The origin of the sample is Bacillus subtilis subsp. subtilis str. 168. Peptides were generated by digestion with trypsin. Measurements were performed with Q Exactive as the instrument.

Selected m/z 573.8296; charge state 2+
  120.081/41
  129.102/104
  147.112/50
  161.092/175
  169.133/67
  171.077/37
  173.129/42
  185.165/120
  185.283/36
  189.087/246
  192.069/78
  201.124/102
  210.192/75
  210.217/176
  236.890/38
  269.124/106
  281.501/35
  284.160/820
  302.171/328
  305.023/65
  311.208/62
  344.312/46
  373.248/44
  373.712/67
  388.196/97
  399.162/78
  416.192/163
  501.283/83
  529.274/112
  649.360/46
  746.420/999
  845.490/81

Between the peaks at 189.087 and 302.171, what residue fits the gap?
The peaks are 113.084 apart, matching leucine or isoleucine (L/I) with residue mass 113.084.

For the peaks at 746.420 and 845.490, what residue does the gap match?
The peaks are 99.070 apart, matching valine (V) with residue mass 99.068.

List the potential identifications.
TSIVPGNFIAK (99%)

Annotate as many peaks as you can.
147.112: y1 | 649.360: y6 | 746.420: y7 | 373.712: y7^2+ | 845.490: y8 | 189.087: b2 | 302.171: b3 | 129.102: y1-H2O | 201.124: y2-NH3 | 171.077: b2-H2O | 284.160: b3-H2O | 161.092: a2 | 269.124: PGN internal | 416.192: PGNF internal | 529.274: PGNFI internal | 120.081: Imm-F

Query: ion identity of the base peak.
The ion y7 accounts for m/z 746.420: the last 7 residues (PGNFIAK), charge 1+.

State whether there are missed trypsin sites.
Zero.